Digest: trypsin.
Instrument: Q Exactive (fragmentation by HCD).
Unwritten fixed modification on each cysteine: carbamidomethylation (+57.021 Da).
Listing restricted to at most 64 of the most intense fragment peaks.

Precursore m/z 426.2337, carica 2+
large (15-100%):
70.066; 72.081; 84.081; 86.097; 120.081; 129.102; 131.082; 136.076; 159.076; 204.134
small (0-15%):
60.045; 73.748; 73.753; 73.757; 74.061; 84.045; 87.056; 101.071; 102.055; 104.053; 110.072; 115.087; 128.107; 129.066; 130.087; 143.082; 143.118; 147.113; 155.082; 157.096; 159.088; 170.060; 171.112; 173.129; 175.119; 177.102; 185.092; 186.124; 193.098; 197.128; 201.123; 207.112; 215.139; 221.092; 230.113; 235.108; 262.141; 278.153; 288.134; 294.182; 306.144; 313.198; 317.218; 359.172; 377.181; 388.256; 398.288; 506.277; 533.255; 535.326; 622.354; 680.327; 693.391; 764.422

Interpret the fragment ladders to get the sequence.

From precursor m/z 426.2337 and charge 2+, the neutral mass comes to 850.453 Da.

y ions: C-terminus first, starting mass water plus a proton (19.018):
y1 147.113: +128.095 = K
y2 204.134: +57.021 = G
y3 317.218: +113.084 = L/I
y4 388.256: +71.038 = A
y5 535.326: +147.070 = F
y6 622.354: +87.028 = S
y7 693.391: +71.037 = A
y8 764.422: +71.031 = A
Delta mass, final y ion to intact peptide (MH+): 87.04 = S

b series, N-terminal residue first, counted from a proton (1.007):
b2 159.076: +158.069 = possibly A + S, or G + T
b3 230.113: +71.037 = A

The matched sequence, SAASFALGK, has a theoretical mass of 850.455 Da. The mass differences alone cannot distinguish L from I.

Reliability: 99%
Fragment matches:
y1 147.113
y2 204.134
y3 317.218
y4 388.256
y5 535.326
y6 622.354
y7 693.391
y8 764.422
b2 159.076
b3 230.113
y1-H2O 129.102
y1-NH3 130.087
y2-H2O 186.124
a1 60.045
a2 131.082
internal AA-CO 115.087
internal AA 143.082
internal LG-CO 143.118
internal LG 171.112
internal SF-CO 207.112
internal SF 235.108
internal ASF-H2O 288.134
internal ASF 306.144
internal AASF 377.181
imm(K-NH3) 84.081
imm(L/I) 86.097
imm(F) 120.081